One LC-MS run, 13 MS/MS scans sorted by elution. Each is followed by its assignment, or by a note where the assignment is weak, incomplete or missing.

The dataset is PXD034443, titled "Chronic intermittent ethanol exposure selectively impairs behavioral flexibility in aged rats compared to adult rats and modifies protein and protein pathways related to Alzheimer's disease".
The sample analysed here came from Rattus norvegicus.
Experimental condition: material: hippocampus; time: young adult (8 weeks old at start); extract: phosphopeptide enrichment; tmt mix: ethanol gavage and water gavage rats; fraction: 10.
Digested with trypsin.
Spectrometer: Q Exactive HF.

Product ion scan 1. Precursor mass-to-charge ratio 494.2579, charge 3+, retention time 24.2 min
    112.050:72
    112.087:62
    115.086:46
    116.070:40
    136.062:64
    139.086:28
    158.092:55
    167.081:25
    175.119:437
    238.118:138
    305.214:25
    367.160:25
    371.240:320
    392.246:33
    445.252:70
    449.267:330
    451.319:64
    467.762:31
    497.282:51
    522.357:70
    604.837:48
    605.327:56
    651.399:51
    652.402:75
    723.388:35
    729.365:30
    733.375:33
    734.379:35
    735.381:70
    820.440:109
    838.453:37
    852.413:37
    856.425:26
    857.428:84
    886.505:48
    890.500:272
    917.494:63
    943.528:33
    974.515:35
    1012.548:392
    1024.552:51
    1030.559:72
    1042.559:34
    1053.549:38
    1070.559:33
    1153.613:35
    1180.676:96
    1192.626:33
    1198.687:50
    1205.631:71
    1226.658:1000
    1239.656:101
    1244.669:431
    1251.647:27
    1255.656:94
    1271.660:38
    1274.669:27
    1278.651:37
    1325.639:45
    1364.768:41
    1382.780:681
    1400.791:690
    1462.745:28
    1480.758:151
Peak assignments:
imm R-NH3 112.087
y1-NH3 158.092
y1 175.119
intact tag 305.214
y3 371.240
b1 392.246
b2 449.267
y9-H3PO4++ 467.762
y5-H3PO4 497.282
b10-H3PO4++ 604.837
b6 886.505
b7 943.528
b8-H3PO4 1012.548
precursor 1480.758
Proposed peptides:
  [TMTpro]-SGPPSRGS[Phospho]PVR - 99%
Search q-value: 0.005
Precursor neutral mass: 1479.752 Da

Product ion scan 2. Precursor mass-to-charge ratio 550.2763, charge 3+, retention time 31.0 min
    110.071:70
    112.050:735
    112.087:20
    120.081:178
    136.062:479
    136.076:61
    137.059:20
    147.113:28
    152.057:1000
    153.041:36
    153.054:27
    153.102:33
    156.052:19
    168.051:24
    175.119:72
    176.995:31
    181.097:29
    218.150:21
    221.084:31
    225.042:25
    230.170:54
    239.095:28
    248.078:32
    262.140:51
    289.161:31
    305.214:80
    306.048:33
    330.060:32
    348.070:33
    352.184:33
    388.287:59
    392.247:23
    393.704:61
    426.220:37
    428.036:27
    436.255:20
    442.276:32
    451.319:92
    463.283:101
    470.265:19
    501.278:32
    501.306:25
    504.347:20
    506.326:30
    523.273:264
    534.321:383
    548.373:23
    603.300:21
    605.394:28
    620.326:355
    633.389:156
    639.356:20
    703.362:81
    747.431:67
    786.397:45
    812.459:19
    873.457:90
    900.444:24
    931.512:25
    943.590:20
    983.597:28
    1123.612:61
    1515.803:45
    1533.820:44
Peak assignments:
imm H 110.071
imm R-NH3 112.087
y1 175.119
y4++ 262.140
y2 289.161
intact tag 305.214
y6-H3PO4++ 352.184
b1 392.247
y3 426.220
b2 463.283
a3 506.326
y4 523.273
b3 534.321
y5-NH3 603.300
a4 605.394
y5 620.326
b4 633.389
y6-H3PO4 703.362
b5 747.431
b7-H3PO4 931.512
Proposed peptides:
  [TMTpro]-SAAVNTT[Phospho]PPHNR - 99%
Protein's organism: Rattus norvegicus
Precursor neutral mass: 1647.807 Da

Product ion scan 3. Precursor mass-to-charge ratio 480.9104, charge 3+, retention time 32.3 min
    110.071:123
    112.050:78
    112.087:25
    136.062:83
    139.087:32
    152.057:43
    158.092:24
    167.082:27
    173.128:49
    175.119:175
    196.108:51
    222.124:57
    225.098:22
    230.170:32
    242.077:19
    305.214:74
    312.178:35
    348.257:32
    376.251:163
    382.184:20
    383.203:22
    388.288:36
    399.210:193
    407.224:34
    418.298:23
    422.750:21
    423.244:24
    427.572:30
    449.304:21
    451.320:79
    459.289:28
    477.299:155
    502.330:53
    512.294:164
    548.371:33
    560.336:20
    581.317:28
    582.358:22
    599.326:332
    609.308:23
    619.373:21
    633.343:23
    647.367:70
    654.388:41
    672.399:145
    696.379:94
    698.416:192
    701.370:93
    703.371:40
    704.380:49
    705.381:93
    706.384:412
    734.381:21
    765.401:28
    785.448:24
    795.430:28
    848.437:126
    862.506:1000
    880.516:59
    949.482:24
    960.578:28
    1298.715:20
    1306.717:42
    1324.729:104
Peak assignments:
imm H 110.071
imm R-NH3 112.087
y1-NH3 158.092
y1 175.119
intact tag 305.214
y2 312.178
a1 348.257
b1 376.251
y3-NH3 382.184
y7-H3PO4++ 383.203
y3 399.210
a2 449.304
b2-H2O 459.289
b2 477.299
y4 512.294
b3-H2O 560.336
y5-H2O 581.317
y5 599.326
b4-H3PO4 647.367
y6 696.379
y7-H3PO4 765.401
Proposed peptides:
  [TMTpro]-ATTS[Phospho]PSLSHR - 98%
Protein's organism: Rattus norvegicus
Precursor neutral mass: 1439.709 Da

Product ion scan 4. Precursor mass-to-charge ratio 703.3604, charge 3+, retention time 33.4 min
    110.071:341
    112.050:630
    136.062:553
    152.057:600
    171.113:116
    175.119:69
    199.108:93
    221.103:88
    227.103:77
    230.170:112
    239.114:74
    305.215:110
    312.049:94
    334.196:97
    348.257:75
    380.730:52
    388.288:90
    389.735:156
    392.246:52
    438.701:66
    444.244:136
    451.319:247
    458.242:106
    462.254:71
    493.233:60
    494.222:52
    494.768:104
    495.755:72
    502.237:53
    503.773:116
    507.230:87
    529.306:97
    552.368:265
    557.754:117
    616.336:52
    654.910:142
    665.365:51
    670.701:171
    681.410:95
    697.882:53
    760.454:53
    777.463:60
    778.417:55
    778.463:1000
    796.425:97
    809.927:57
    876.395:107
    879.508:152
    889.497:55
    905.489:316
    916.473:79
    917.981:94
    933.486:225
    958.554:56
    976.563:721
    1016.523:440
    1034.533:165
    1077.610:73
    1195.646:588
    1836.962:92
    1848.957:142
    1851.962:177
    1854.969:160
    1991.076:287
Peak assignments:
imm H 110.071
int. TP-CO 171.113
int. TP 199.108
int. HT-H2O 221.103
int. PE 227.103
int. HT 239.114
intact tag 305.215
y4-H2O++ 380.730
y4++ 389.735
b1 392.246
b5-H2O++ 438.701
y1 451.319
b6-H2O++ 507.230
b2 529.306
y2 552.368
b7-H2O++ 557.754
b3 616.336
precursor-H3PO4+++ 670.701
y3 681.410
y10-H3PO4++ 697.882
y4-H2O 760.454
y4 778.463
b5-H3PO4 796.425
y12-H3PO4++ 809.927
b5-H2O 876.395
y5 879.508
b6-H3PO4 933.486
y6-H2O 958.554
y6 976.563
b7-H3PO4 1034.533
y7 1077.610
Proposed peptides:
  [TMTpro]-SHSPT[Phospho]HTPTPETK[TMTpro] - 85%
  [TMTpro]-SHS[Phospho]PTHTPTPETK[TMTpro] - 10%
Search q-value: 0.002
Protein's organism: Rattus norvegicus
Precursor neutral mass: 2107.059 Da

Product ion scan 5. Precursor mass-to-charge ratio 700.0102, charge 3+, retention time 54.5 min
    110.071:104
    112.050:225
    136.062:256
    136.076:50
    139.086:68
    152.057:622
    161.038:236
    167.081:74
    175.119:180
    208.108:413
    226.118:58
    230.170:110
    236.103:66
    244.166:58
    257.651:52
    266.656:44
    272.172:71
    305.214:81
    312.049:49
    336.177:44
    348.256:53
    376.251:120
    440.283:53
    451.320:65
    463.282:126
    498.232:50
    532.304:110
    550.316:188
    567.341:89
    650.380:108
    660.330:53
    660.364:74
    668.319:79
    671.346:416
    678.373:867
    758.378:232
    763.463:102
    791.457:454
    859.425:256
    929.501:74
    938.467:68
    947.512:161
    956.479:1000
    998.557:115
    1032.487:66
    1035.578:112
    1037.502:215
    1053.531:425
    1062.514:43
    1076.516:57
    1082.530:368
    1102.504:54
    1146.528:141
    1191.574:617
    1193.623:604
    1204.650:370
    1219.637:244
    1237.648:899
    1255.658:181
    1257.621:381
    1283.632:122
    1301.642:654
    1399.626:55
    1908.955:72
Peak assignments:
y1 175.119
y2 272.172
intact tag 305.214
y6++ 336.177
a1 348.256
b1 376.251
b2 463.282
b3-H2O 532.304
b3 550.316
a4 650.380
b4-H2O 660.364
y6 671.346
b4 678.373
y7 758.378
a5 763.463
b5 791.457
y8 859.425
y9-H2O 938.467
b7-H3PO4 947.512
y9 956.479
y10 1053.531
Proposed peptides:
  [TMTpro]-ASSQLSS[Phospho]PPTSPQSSPR - 80%
  [TMTpro]-ASSQLS[Phospho]SPPTSPQSSPR - 15%
Protein's organism: Rattus norvegicus
Precursor neutral mass: 2097.009 Da

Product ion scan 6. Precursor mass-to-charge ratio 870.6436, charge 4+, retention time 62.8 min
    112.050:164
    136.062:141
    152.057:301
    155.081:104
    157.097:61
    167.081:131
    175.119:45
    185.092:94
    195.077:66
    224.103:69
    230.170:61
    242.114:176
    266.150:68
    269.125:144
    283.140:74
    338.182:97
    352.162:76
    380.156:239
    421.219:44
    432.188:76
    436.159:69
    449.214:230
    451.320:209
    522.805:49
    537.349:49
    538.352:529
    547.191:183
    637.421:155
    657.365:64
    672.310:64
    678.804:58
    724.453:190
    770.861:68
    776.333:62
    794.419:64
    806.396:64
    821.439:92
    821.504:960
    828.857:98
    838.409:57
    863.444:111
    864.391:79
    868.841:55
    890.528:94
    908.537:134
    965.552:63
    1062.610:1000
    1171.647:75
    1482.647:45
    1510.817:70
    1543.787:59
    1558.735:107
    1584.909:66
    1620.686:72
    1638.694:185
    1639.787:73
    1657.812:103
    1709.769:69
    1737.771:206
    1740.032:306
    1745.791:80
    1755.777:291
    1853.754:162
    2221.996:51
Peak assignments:
int. GP 155.081
int. SP-CO 157.097
int. SP-H2O 167.081
int. SP 185.092
int. SGP-H2O 224.103
int. SGP 242.114
int. PGQ 283.140
y1 451.320
y8-H2O++ 522.805
y2 538.352
int. PS[Phospho]PGQ 547.191
y3 637.421
b4 657.365
y4 724.453
b5 794.419
y5 821.504
b6-H2O 863.444
y6-H2O 890.528
y6 908.537
y7 965.552
y8 1062.610
y13-H3PO4 1510.817
b16-H2O 1853.754
Proposed peptides:
  [TMTpro]-GSHAHSGPTSAGS[Phospho]S[Phospho]SVPS[Phospho]PGQPGSPSVSK[TMTpro] - 20%
  [TMTpro]-GSHAHSGPTSAGSS[Phospho]S[Phospho]VPS[Phospho]PGQPGSPSVSK[TMTpro] - 10%
  [TMTpro]-GSHAHSGPTSAGS[Phospho]SS[Phospho]VPS[Phospho]PGQPGSPSVSK[TMTpro] - 10%
  [TMTpro]-GSHAHS[Phospho]GPTSAGS[Phospho]SS[Phospho]VPSPGQPGSPSVSK[TMTpro] - 5%
Precursor neutral mass: 3478.545 Da

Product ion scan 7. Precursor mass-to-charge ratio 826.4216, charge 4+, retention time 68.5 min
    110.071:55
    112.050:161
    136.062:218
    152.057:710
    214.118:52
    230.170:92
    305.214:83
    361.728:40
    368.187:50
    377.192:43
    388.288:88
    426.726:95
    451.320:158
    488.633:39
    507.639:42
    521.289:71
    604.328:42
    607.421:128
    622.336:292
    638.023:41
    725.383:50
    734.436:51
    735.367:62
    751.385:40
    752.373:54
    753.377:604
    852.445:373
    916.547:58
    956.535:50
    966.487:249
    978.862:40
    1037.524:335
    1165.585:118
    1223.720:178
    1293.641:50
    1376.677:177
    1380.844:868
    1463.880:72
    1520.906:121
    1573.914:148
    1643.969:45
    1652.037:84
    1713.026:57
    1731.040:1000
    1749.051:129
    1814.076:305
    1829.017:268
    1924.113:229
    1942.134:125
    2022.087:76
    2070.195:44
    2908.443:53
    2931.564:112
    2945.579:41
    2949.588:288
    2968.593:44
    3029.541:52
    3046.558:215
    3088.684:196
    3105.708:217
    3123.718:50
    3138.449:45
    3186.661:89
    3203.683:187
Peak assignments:
int. VN 214.118
intact tag 305.214
y3++ 361.728
y1 451.320
b2 521.289
b3-H2O 604.328
y2 607.421
b3 622.336
a4 725.383
b4-H2O 735.367
b4 753.377
b5 852.445
y11-H3PO4++ 956.535
b6 966.487
b7 1037.524
b8 1165.585
b9 1293.641
b10-H3PO4 1376.677
y6 1380.844
y7-H3PO4 1463.880
y8-H3PO4 1520.906
y10-H3PO4 1731.040
y10 1829.017
Proposed peptides:
  [TMTpro]-SETMVNAQQT[Phospho]PLGT[Phospho]PK[TMTpro]EN[Deamidated]RK[TMTpro] - 90%
Protein's organism: Rattus norvegicus
Precursor neutral mass: 3301.657 Da

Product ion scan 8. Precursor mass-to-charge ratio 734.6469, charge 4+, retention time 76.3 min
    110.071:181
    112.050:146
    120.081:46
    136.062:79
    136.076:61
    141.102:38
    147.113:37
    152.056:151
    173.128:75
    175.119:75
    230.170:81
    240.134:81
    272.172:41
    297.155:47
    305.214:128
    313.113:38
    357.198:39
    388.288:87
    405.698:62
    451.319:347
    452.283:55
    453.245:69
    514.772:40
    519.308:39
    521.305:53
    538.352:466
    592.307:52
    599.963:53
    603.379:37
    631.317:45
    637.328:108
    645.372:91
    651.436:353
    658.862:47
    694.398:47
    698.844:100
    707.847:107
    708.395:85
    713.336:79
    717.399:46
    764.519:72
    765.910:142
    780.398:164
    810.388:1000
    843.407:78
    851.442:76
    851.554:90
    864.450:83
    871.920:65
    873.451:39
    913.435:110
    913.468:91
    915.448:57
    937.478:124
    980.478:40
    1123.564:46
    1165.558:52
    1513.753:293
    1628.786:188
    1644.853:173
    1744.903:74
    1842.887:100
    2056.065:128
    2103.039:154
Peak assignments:
imm H 110.071
intact tag 305.214
y1 451.319
y2 538.352
y3 651.436
b10-H3PO4++ 658.862
b10-H2O++ 698.844
b10++ 707.847
b11-H3PO4++ 708.395
y4 764.519
b12-H3PO4++ 765.910
b13++ 843.407
y5 851.554
y14-H2O++ 864.450
b14++ 871.920
y14++ 873.451
b15-H2O++ 913.435
b16-H3PO4++ 937.478
b11 1513.753
b12 1628.786
b14-H3PO4 1644.853
Proposed peptides:
  [TMTpro]-HRHPSLASS[Phospho]GVN[Deamidated]GGTQLSILSK[TMTpro] - 90%
Protein's organism: Rattus norvegicus
Precursor neutral mass: 2934.558 Da

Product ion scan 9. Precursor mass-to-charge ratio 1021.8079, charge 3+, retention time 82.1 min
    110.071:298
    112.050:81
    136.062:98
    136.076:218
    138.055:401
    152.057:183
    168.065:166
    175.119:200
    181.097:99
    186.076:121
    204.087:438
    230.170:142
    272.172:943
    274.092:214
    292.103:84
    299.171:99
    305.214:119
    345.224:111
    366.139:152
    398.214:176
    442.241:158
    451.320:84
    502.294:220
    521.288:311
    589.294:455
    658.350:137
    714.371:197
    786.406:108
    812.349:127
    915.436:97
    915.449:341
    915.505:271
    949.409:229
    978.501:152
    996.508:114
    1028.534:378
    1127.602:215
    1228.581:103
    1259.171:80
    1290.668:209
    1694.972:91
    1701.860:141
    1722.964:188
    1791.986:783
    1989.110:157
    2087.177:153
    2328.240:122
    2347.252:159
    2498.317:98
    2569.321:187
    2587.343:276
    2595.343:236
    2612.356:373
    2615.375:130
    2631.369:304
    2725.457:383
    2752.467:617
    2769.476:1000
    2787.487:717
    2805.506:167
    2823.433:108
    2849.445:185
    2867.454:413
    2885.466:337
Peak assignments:
imm H 110.071
imm Y 136.076
y1 175.119
y2 272.172
intact tag 305.214
y4-H3PO4 442.241
b2 521.288
b3 658.350
b5 786.406
b6 915.449
b7 1028.534
b8 1127.602
b9 1290.668
a10 1694.972
b10 1722.964
b11-H3PO4 1791.986
b14-H3PO4 2087.177
Proposed peptides:
  [TMTpro]-TDHGAEIVYK[TMTpro]S[Phospho]PVVS[Phospho]GDTS[Phospho]PR - 90%
Precursor neutral mass: 3062.402 Da

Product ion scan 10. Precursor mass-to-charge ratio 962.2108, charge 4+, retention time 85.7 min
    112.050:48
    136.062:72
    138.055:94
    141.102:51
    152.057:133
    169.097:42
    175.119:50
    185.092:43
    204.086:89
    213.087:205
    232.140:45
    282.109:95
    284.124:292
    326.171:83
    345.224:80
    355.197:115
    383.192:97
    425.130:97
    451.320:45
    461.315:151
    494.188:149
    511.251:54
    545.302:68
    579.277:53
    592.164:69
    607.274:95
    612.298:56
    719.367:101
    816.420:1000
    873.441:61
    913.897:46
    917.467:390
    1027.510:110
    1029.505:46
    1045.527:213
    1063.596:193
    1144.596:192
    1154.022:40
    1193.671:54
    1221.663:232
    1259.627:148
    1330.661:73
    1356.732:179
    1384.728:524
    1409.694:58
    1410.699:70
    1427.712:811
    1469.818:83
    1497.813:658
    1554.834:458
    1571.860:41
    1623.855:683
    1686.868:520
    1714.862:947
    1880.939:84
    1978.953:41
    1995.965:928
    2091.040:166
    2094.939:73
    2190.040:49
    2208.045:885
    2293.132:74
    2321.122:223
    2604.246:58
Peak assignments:
int. PA-CO 141.102
int. PA 169.097
y1 175.119
int. PS 185.092
int. DP 213.087
y2 232.140
int. PAD 284.124
int. PDL 326.171
y3 345.224
int. PADV 383.192
b1 461.315
int. PADVQ 511.251
y5 545.302
int. PADVQT 612.298
y7 719.367
y8 816.420
y9 917.467
y10-H2O 1027.510
y10 1045.527
b7 1063.596
y11 1144.596
y12 1259.627
y13 1330.661
y14-H2O 1409.694
y14-H2O isotope 1410.699
y14 1427.712
b15-H3PO4 1880.939
b16-H3PO4 1995.965
b18-H3PO4 2208.045
b19-H3PO4 2321.122
b22-H3PO4 2604.246
Proposed peptides:
  [TMTpro]-RPPGVHN[Deamidated]S[Phospho]AYIGC[Carbamidomethyl]PSDPDLPADVQTPSSAELGR - 90%
Precursor neutral mass: 3844.814 Da

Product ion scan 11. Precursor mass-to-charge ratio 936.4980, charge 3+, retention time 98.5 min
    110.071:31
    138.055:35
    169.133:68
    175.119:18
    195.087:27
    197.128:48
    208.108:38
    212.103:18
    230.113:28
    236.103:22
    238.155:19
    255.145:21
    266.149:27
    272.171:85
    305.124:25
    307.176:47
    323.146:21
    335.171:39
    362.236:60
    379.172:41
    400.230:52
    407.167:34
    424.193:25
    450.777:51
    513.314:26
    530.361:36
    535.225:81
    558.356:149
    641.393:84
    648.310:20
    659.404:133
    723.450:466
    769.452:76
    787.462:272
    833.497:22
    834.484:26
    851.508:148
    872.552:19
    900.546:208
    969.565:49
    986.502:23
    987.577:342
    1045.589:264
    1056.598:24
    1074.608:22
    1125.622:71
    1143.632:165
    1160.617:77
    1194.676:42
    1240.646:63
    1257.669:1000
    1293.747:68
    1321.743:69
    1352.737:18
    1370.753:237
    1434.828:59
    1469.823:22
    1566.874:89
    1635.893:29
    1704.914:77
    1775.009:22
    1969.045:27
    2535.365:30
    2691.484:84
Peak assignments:
imm H 110.071
int. PV-CO 169.133
y1 175.119
int. GH 195.087
int. PV 197.128
int. TQ-H2O 212.103
int. TQ 230.113
y2-NH3 255.145
y2 272.171
int. GHQ 323.146
b1 362.236
y3 400.230
int. PN[Deamidated]GH 407.167
y4 513.314
a3 530.361
int. PN[Deamidated]GHQ 535.225
b3 558.356
b4-H2O 641.393
b4 659.404
y6 723.450
b5-H2O 769.452
b5 787.462
y7-NH3 834.484
y7 851.508
a6 872.552
b6 900.546
b7-H2O 969.565
b7 987.577
y9 1045.589
b8-H2O 1056.598
b8 1074.608
b9-H3PO4 1143.632
y10 1160.617
y11-NH3 1240.646
y11 1257.669
y12 1370.753
y13 1469.823
y14 1566.874
y15-H3PO4 1635.893
b22-H3PO4 2535.365
Proposed peptides:
  [TMTpro]-GPVTQLSSS[Phospho]PVLPN[Deamidated]GHQPLLQPR - 90%
Precursor neutral mass: 2806.472 Da

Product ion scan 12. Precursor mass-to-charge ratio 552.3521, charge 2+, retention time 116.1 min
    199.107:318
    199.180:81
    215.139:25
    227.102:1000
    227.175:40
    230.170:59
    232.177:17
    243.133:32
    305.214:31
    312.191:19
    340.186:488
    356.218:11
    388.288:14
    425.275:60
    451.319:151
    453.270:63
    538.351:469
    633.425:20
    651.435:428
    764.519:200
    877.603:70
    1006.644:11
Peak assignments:
a2 199.107
int. LI-CO 199.180
b2 227.102
int. LI 227.175
intact tag 305.214
a3 312.191
b3 340.186
a4 425.275
y1 451.319
b4 453.270
y2 538.351
y3-H2O 633.425
y3 651.435
y4 764.519
y5 877.603
Proposed peptides:
  EPLIISK[TMTpro] - 45%
  EPLILSK[TMTpro] - 45%
  PELIISK[TMTpro] - 10%
Precursor neutral mass: 1102.690 Da

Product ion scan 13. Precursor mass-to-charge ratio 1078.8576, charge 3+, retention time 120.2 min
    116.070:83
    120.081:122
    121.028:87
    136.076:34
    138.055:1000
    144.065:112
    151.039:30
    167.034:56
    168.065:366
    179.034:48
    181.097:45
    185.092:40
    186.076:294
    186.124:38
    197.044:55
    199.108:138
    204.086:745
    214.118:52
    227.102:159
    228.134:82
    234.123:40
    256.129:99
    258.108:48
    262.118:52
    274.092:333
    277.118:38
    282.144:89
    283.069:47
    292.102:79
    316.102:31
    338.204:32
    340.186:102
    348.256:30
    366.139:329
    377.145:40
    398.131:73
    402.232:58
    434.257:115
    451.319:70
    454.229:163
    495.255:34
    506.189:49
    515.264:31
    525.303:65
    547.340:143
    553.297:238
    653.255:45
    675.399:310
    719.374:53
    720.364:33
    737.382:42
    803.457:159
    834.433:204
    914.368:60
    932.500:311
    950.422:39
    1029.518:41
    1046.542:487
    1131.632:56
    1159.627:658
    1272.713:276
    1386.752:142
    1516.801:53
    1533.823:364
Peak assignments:
y1 116.070
imm F 120.081
y2-H3PO4 199.108
int. PEI 340.186
int. DNF 377.145
y3 398.131
b1 434.257
int. PEIN 454.229
int. FEDN 506.189
b2 547.340
int. PEINV 553.297
b3 675.399
b4 803.457
b5 932.500
y8 950.422
b6-NH3 1029.518
b6 1046.542
a7 1131.632
b7 1159.627
b8 1272.713
b9 1386.752
b10-NH3 1516.801
b10 1533.823
Proposed peptides:
  [TMTpro]-ELQQENIINFFEDNFVPEINVTT[Phospho]P - 80%
  [TMTpro]-ELQQENIINFFEDNFVPEINVT[Phospho]TP - 15%
Precursor neutral mass: 3233.551 Da